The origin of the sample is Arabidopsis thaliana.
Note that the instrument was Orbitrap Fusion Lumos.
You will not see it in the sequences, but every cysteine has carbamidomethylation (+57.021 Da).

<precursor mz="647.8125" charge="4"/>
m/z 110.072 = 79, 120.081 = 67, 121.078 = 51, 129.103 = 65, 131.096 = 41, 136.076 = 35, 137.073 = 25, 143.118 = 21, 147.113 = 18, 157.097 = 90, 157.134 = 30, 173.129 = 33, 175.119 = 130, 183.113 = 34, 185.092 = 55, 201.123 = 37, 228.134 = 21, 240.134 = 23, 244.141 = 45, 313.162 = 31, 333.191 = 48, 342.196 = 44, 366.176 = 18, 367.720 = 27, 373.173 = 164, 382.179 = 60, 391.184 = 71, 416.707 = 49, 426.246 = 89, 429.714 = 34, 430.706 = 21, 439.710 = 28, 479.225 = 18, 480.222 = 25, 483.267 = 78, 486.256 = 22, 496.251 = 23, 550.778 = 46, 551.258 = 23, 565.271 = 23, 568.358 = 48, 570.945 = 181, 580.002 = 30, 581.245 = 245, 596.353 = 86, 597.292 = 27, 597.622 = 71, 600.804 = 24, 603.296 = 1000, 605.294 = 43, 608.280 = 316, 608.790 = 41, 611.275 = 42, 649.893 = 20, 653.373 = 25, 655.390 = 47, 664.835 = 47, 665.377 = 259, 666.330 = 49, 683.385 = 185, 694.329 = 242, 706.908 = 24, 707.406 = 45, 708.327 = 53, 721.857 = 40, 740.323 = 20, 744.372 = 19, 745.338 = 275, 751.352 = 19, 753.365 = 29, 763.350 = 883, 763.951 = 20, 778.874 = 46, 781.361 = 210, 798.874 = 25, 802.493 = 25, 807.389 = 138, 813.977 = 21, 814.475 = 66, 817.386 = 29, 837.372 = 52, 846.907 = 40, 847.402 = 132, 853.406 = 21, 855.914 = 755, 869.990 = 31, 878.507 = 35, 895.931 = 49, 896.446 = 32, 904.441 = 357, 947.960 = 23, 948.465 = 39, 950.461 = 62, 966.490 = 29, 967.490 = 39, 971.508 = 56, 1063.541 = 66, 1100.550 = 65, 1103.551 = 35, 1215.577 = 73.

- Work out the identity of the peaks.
  y(1) +R: 175.119
y(4) +NFD: 551.258
y(5) +G: 608.280
y(6) +H: 745.338
y(6)^2: 373.173
y(7)^2 +L: 429.714
y(8) +L: 971.508
y(8)^2: 486.256
y(9) +E: 1100.550
y(9)^2: 550.778
y(10) +D: 1215.577
y(11)^2 +L: 664.835
y(12)^2 +N: 721.857
y(13)^2 +N: 778.874
y(14)^2 +G: 807.389
y(15)^2 +P: 855.914
y(15)^3: 570.945
y(16)^2 +P: 904.441
y(16)^3: 603.296
y(17)^2 +S: 947.960
y(22)^4: 608.790
b(2) +RS: 244.141
b(5) +S[+79.9663]LG: 581.245
b(6) +L: 694.329
b(7) +S: 781.361
b(7)^2: 391.184
b(8)^2 +P: 439.710
y(14)-NH3^2: 798.874
y(15)-H2O^2: 846.907
y(15)-NH3^2: 847.402
y(16)-NH3^2: 895.931
b(3)-H3PO4: 313.162
b(4)-H3PO4: 426.246
b(5)-H3PO4: 483.267
b(6)-H3PO4: 596.353
b(7)-H3PO4: 683.385
b(7)-H2O: 763.350
b(7)-H3PO4^2: 342.196
b(7)-H2O^2: 382.179
b(8)-H2O^2: 430.706
a(6): 666.330
a(7): 753.365
int. SP-CO: 157.097
int. LS-CO: 173.129
int. LS-H2O: 183.113
int. SP: 185.092
int. LS: 201.123
int. NL: 228.134
int. PPGN: 366.176
int. PPGNN: 480.222
int. PGNNL: 496.251
int. PGNNLD: 611.275
Imm-H: 110.072
Imm-F: 120.081
y(16)-NH3^2 isotope: 896.446
y(17)^2 isotope: 948.465

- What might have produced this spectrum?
    RSS[+79.9663]LGLSPPGNNLDELLHGNFDR (0.85)
  RS[+79.9663]SLGLSPPGNNLDELLHGNFDR (0.15)
The fragments leave the site open.